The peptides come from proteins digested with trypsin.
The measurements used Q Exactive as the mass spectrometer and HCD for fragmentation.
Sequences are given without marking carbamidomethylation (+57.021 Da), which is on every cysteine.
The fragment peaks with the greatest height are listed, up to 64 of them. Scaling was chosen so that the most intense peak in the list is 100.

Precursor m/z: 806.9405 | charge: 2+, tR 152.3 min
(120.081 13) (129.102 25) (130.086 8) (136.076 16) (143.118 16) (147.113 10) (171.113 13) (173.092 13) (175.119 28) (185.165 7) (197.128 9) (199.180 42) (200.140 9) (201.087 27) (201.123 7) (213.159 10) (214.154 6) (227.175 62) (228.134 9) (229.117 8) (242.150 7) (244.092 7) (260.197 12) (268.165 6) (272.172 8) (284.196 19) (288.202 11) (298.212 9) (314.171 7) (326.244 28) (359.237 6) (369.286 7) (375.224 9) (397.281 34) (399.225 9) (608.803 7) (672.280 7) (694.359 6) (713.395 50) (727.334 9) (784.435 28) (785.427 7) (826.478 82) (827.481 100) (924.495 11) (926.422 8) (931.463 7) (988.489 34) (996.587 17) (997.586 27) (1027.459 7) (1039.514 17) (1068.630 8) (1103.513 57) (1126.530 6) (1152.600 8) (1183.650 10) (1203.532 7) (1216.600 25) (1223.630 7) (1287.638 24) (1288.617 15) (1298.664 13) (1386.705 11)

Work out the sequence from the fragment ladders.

Precursor record: m/z 806.9405 | charge 2+ | neutral mass 1611.866 Da.

y series, C-terminal end first, starting from the mass of water plus a proton (19.018):
y1 175.119: +156.101 = R
y2 288.202: +113.083 = L/I
y3 359.237: +71.035 = A
y? 713.395: +354.158 = a gap of unknown composition
y? 784.435: +71.040 = A
y? 931.463: +147.028 = M(+15.99)
y? 988.489: +57.026 = G
y? 1103.513: +115.024 = D
y? 1216.600: +113.087 = L/I
y? 1287.638: +71.038 = A
y? 1386.705: +99.067 = V
Gap between the last y ion and the whole peptide (MH+): 226.17 = possibly L/I + L/I

The b ions, taken from the N-terminus, build up from a proton (1.007):
b2 227.175: +226.168 = possibly L/I + L/I
b3 326.244: +99.069 = V
b4 397.281: +71.037 = A

Putting the steps together: [226.168 Da]VALDGM[+15.9949]A[354.158 Da]ALR. This is not a full sequence. L is written for L/I.

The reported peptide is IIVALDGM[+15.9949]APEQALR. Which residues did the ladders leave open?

226.168 Da is II, whose residues add up to 226.168.
354.158 Da is PEQ, whose residues add up to 354.154.
The peptide's calculated mass is 1611.865 Da.

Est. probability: 99%
Peak identities:
mz,ion
143.118,internal-VA-CO
171.113,internal-VA
175.119,y(1)
185.165,internal-IV-CO
199.180,a(2)
201.123,internal-LD-CO
213.159,internal-IV
227.175,b(2)
229.117,internal-LD
284.196,internal-IVA
288.202,y(2)
326.244,b(3)
359.237,y(3)
369.286,a(4)
397.281,b(4)
399.225,internal-VALD
608.803,y(11)++
713.395,y(6)
784.435,y(7)
924.495,y(9)-CH4SO
931.463,y(8)
988.489,y(9)
1039.514,y(10)-CH4SO
1103.513,y(10)
1152.600,y(11)-CH4SO
1216.600,y(11)
1223.630,y(12)-CH4SO
1287.638,y(12)
1386.705,y(13)